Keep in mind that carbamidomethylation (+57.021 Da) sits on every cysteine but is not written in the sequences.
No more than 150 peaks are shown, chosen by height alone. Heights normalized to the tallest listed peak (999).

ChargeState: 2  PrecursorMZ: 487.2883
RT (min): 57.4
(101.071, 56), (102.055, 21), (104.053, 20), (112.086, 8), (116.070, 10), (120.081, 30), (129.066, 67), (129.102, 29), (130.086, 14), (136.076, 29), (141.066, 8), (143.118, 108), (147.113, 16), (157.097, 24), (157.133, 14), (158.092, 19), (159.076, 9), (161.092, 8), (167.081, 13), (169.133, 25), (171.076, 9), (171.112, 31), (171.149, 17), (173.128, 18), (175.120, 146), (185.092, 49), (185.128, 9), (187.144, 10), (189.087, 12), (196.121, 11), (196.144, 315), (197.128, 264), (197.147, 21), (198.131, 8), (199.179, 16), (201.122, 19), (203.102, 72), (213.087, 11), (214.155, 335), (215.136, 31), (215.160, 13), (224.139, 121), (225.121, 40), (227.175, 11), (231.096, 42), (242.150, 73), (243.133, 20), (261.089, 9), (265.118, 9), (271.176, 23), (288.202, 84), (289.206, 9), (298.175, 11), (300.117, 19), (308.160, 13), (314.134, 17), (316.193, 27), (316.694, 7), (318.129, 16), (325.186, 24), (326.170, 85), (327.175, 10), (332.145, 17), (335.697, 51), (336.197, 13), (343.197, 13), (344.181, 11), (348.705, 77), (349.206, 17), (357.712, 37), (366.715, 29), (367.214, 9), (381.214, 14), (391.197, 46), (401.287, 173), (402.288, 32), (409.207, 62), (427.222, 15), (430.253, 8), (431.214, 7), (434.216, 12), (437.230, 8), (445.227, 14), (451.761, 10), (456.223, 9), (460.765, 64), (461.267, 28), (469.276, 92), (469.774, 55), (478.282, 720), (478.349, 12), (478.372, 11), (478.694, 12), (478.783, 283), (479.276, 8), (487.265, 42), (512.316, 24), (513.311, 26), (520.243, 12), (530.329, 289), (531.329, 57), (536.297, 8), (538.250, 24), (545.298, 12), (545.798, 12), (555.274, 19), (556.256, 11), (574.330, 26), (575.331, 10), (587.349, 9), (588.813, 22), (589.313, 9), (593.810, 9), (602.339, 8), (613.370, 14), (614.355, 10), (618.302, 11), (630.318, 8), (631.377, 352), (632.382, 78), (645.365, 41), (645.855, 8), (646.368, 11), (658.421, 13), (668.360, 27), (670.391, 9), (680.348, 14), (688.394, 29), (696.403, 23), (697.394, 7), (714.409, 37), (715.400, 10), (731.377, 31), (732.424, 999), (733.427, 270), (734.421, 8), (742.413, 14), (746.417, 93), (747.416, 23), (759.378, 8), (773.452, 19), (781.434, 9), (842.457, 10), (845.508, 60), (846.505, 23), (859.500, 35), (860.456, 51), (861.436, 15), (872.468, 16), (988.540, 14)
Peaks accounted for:
- 101.071: a1
- 102.055: immonium E
- 112.086: immonium R-NH3
- 158.092: y1-NH3
- 175.120: y1
- 185.092: internal-TT-H2O
- 199.179: internal-LL-CO
- 203.102: internal-TT
- 213.087: internal-TE-H2O
- 214.155: a2
- 215.160: a2 M+1
- 224.139: b2-H2O
- 225.121: b2-NH3
- 227.175: internal-LL
- 231.096: internal-TE
- 242.150: b2
- 243.133: internal-EL
- 271.176: y2-NH3
- 288.202: y2
- 289.206: y2 M+1
- 314.134: internal-TTE-H2O
- 316.193: y5²⁺
- 316.694: y5²⁺ M+1
- 325.186: b3-H2O
- 326.170: b3-NH3
- 327.175: b3-NH3 M+1
- 332.145: internal-TTE
- 343.197: b3
- 344.181: internal-TEL
- 357.712: y6-H2O²⁺
- 366.715: y6²⁺
- 367.214: y6²⁺ M+1
- 401.287: y3
- 402.288: y3 M+1
- 427.222: b4-NH3
- 445.227: internal-ITTE
- 478.282: precursor-H2O²⁺
- 512.316: y4-H2O
- 530.329: y4
- 531.329: y4 M+1
- 555.274: b5-H2O
- 556.256: b5-NH3
- 613.370: y5-H2O
- 614.355: y5-NH3
- 631.377: y5
- 632.382: y5 M+1
- 668.360: b6-H2O
- 714.409: y6-H2O
- 715.400: y6-NH3
- 732.424: y6
- 733.427: y6 M+1
- 845.508: y7
- 846.505: y7 M+1
Putative peptide: QITTELLR (99%)
Mods: none
Chemical formula: C42H76N12O14
Calculated monoisotopic mass: 972.5604 Da
Precursor error: +1.7 ppm
Precursor neutral mass: 972.562 Da
Order taken from the database: none
Probable second peptide in the scan: GLLSTEITAGDVKR (3+, m/z 487.27): b2 171.112, y5 574.330, y6 645.365, y7 746.417, y8 859.500, y9 988.540

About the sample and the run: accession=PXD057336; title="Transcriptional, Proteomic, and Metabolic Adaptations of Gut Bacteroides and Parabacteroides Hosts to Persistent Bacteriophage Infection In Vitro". The study asks how gut Bacteroides and Parabacteroides hosts adapt to persistent phage infection (crAss-like and other phages), allowing phage and host to coexist. Four phage-host pairs were serially co-cultured with phage, or without phage as controls, for 5 days in FAB medium, with 4 biological replicates each. Cell pellets and culture supernatants were collected at mid-log phase on day 5 for proteomics. The proteins underwent trypsin digestion. Mass spectrometer Orbitrap Exploris 480, fragmentation HCD.